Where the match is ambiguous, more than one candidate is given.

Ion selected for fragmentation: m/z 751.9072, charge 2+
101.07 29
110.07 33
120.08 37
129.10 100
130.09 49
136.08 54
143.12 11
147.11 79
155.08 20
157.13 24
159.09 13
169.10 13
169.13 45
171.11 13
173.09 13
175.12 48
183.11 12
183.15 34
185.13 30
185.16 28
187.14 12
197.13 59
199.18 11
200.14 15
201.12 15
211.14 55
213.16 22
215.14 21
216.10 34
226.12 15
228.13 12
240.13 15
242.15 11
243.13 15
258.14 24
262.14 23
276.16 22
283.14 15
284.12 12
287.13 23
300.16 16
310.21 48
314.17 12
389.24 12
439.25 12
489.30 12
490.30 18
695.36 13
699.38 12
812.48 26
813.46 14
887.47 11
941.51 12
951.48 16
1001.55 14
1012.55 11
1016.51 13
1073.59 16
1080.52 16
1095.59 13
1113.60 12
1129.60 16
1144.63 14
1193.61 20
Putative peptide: IPVIESM[+15.9949]LDKVDK [99%]
PTMs: oxidation on M7
Elemental formula: C66H115N15O22S
Calculated mass: 1501.8062 Da
Share of listed intensity explained: 33%
Bond coverage: 8 of 12
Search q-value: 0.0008
Protein: Phosphoglycerate kinase (PCOR1329_LOCUS83830, A0ABN9Y9N3)
Neutral mass: 1501.800 Da
Marked peaks: y1-H2O (129.10), y1-NH3 (130.09), y1 (147.11), a2 (183.15), b2 (211.14), y2 (262.14), b3 (310.21), int(PVIE) (439.25), y4 (489.30), y12++ (695.36), y8 (951.48), y9 (1080.52), y10-CH4SO (1129.60), y10 (1193.61)

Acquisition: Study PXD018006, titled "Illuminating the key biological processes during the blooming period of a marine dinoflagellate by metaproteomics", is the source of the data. Derived from Prorocentrum donghaiense. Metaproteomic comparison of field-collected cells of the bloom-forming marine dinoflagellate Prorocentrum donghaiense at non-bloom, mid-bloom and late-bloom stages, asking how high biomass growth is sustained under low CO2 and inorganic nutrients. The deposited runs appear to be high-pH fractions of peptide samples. Recorded for this sample: material: cells (field phytoplankton); setting: coastal sea, dinoflagellate bloom area; extract: tryptic peptides, high-pH reversed-phase fraction. Digestion protease: trypsin. Spectra from Q Exactive HF, fragmentation method HCD.